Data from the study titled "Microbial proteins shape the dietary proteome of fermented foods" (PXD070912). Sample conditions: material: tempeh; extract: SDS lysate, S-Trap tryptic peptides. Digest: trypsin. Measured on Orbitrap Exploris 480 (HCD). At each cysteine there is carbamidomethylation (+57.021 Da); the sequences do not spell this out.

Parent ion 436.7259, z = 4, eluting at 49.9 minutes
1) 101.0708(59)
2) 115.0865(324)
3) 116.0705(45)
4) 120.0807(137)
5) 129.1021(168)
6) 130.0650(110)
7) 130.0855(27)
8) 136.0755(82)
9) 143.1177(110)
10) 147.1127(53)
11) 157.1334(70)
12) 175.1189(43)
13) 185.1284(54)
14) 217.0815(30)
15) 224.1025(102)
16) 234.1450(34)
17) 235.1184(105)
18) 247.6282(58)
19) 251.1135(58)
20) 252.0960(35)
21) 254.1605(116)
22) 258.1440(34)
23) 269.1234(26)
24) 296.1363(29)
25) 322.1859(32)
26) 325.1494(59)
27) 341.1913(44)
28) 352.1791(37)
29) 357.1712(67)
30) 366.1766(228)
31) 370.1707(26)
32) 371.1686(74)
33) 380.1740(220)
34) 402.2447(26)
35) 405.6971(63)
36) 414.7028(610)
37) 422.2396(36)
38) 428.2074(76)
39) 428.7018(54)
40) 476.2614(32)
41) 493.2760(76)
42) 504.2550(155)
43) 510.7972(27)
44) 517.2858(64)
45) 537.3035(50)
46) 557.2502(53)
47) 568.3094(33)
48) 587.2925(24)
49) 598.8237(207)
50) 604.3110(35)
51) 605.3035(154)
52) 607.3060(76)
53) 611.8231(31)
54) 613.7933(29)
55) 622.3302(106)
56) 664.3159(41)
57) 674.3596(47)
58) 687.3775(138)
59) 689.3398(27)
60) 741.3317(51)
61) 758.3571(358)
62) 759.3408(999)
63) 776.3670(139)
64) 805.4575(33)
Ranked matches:
  PHWTSDSKALQAFQK (90%)
Modifications: none | Molecular formula: C79H118N22O23 | Calculated monoisotopic mass: 1742.8740 Da | Mass error: +0.3 ppm | Intensity explained: 13% | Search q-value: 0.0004 | Measured neutral mass: 1742.874 Da | Termini: one end was not made by the enzyme | Order taken from the database: P1-H2, W3-T4, S7-K8, A9-Q11, F13-Q14
Marked peaks: 101.0708 immonium Q, 120.0807 immonium F, 129.1021 y1-H2O+, 130.0855 y1-NH3+, 147.1127 y1+, 235.1184 b2+, 258.1440 y2-NH3+, 296.1363 b5-H2O++, 422.2396 y3+, 493.2760 y4+, 510.7972 y9++, 568.3094 y10++, 604.3110 y5-NH3+, 611.8231 y11++, 805.4575 y7+